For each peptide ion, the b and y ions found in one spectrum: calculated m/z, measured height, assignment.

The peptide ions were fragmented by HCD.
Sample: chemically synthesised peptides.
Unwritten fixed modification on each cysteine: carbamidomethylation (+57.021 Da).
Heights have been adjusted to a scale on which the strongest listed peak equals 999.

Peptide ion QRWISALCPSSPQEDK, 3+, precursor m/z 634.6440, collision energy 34
147.113 320 y1
262.140 80 y2
285.167 70 b2
308.650 30 y5(2+)
336.185 30 b5(2+)
352.167 20 y6(2+)
371.703 40 b6(2+)
391.182 80 y3
444.209 250 y8(2+)
471.246 40 b3
519.241 40 y4
524.224 60 y9(2+)
584.330 100 b4
616.294 639 y5
671.362 140 b5
703.326 250 y6
742.399 789 b6
790.358 280 y7
855.484 729 b7
887.411 999 y8
1015.514 100 b8
1047.441 110 y9

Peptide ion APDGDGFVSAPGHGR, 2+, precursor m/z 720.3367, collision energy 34
169.097 130 b2
175.119 110 y1
232.140 120 y2
284.124 110 b3
341.146 60 b4
369.199 40 y3
426.221 70 y4
456.173 150 b5
492.754 20 y10(2+)
513.194 50 b6
523.274 839 y5
578.778 20 y12(2+)
594.311 300 y6
633.281 40 b14(2+)
636.292 10 y13(2+)
660.262 100 b7
681.343 999 y7
684.818 220 y14(2+)
759.331 30 b8
780.411 619 y8
846.363 30 b9
927.480 190 y9
984.501 460 y10
1099.528 110 y11
1156.549 230 y12
1271.576 340 y13
1368.629 20 y14

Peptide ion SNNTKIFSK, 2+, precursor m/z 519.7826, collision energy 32
147.113 739 y1
202.082 939 b2
234.145 999 y2
316.125 140 b3
362.224 50 y6(2+)
381.213 919 y3
417.173 240 b4
419.245 360 y7(2+)
476.267 500 y8(2+)
494.297 729 y4
545.268 80 b5
622.392 519 y5
658.352 310 b6
723.440 629 y6
805.420 210 b7
837.483 849 y7
892.452 90 b8
951.526 40 y8

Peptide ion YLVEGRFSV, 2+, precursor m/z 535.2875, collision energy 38
118.086 20 y1
205.118 30 y2
277.155 250 b2
352.187 20 y3
508.288 10 y4
565.309 430 y5
694.352 739 y6
793.420 999 y7
906.504 170 y8

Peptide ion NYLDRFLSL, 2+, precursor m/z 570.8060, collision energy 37
132.102 230 y1
219.134 360 y2
278.114 120 b2
391.198 110 b3
635.388 200 y5
662.326 190 b5
750.414 629 y6
809.394 130 b6
863.499 999 y7
922.478 80 b7
1009.510 30 b8
1026.562 80 y8

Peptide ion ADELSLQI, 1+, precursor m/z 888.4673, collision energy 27
187.071 349 b2
260.160 650 y2
316.114 999 b3
373.245 254 y3
429.198 491 b4
460.277 127 y4
516.230 634 b5
629.314 476 b6
757.373 412 b7

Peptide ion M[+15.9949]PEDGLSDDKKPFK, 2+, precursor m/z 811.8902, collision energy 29
147.113 130 y1
245.095 170 b2
294.181 120 y2
374.138 110 b3
391.234 999 y3
489.165 140 b4
519.329 110 y4
567.811 60 y10(2+)
647.424 160 y5
659.271 70 b6
689.846 130 y12(2+)
738.372 210 y13(2+)
762.451 100 y6
877.478 30 y7
964.510 210 y8
1077.594 20 y9
1134.615 230 y10
1232.546 130 b11
1249.642 130 y11
1378.685 70 y12
1475.738 30 y13